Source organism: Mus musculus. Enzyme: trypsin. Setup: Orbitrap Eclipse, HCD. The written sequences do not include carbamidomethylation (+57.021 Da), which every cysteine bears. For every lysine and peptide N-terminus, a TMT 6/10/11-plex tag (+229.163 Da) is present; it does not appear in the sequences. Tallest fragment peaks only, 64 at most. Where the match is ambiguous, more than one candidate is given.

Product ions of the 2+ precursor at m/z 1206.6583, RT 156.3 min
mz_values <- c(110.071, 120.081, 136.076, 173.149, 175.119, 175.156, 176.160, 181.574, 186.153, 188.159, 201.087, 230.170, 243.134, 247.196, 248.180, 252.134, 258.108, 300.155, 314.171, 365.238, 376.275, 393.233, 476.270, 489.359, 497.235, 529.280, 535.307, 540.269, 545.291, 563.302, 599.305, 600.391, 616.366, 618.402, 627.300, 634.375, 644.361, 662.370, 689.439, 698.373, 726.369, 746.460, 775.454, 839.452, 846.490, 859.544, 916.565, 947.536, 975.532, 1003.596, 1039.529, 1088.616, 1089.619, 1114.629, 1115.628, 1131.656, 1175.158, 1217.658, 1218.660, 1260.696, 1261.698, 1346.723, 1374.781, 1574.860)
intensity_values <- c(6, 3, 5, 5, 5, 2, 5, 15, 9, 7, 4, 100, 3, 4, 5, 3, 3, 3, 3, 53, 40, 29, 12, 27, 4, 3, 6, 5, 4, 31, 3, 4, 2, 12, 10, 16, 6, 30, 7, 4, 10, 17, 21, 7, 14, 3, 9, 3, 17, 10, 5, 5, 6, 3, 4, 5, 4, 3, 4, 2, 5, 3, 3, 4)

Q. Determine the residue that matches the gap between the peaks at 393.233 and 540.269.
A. The spacing of 147.036 matches methionine (M) with oxidation, whose residue mass is 147.035.

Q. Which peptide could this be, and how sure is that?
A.
1. YM[+15.9949]SVIAELEQSGLGAELK: near certain

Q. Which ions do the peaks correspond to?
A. tag ion (230.17); a1 (365.24); y1 (376.28); b3-CH4SO (563.30); b4-CH4SO (662.37); b1 (393.23); y2 (489.36); b5-CH4SO (775.45); b7-CH4SO (975.53); y5 (746.46); b6-CH4SO (846.49); b2-CH4SO (476.27); y3 (618.40); b3 (627.30); b4 (726.37); y8 (1003.60); y7 (916.57); y4 (689.44); b5 (839.45); b8-CH4SO isotope (1089.62); immonium Y (136.08); b2 (540.27); b7 (1039.53); b8-CH4SO (1088.62); y9 (1131.66); b9-CH4SO isotope (1218.66); y3-H2O (600.39); internal AE (201.09); a4 (698.37); y9-NH3 isotope (1115.63); b9-CH4SO (1217.66); internal EL (243.13); a3 (599.31); internal EQ (258.11); y6 (859.54); internal IAE (314.17); y9-NH3 (1114.63); y10 (1260.70)